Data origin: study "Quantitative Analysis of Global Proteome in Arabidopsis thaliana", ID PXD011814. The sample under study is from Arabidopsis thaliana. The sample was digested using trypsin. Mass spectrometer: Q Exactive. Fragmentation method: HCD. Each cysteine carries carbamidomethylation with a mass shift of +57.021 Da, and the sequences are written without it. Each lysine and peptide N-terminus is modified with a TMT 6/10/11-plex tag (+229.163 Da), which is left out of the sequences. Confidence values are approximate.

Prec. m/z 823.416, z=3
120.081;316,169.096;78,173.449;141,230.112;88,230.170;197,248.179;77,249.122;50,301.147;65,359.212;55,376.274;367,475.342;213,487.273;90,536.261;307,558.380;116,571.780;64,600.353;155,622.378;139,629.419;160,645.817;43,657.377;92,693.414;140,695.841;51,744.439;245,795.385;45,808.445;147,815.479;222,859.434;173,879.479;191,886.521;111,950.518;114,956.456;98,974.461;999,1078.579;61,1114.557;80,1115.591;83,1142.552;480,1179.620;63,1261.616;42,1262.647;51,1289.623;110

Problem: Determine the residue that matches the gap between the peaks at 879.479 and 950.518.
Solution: Here the gap is 71.039, a match for alanine (A) with its residue mass of 71.037.

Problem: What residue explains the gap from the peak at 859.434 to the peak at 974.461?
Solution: The residue mass of aspartate (D) is 115.027, which matches the gap of 115.027.

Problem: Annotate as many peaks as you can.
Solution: 376.27 is y1 +K, 475.34 is y2 +V, 622.38 is y3 +M(ox), 693.41 is y4 +A, 808.45 is y5 +D, 879.48 is y6 +A, 950.52 is y7 +A, 1078.58 is y8 +Q, 1179.62 is y9 +T, 359.21 is b1 +E, 487.27 is b2 +Q, 600.35 is b3 +L, 657.38 is b4 +G, 859.43 is b6 +SD, 974.46 is b7 +D, 1142.55 is b9 +PA, 1289.62 is b10 +F, 558.38 is y3-64, 629.42 is y4-64, 744.44 is y5-64, 815.48 is y6-64, 886.52 is y7-64, 956.46 is b7-18, 1114.56 is a9, 1261.62 is a10, 169.10 is int. PA, 230.11 is int. TQ, 249.12 is int. FT, 120.08 is F immonium, 230.17 is whole tag

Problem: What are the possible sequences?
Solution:
* EQLGSDDPAFTQAADAM(ox)VK [near certain, 99%]

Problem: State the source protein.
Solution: Probable UDP-arabinopyranose mutase 5 (RGP5, Q9FFD2), residues 318 to 336; the same sequence is also encoded elsewhere (other genes: 1).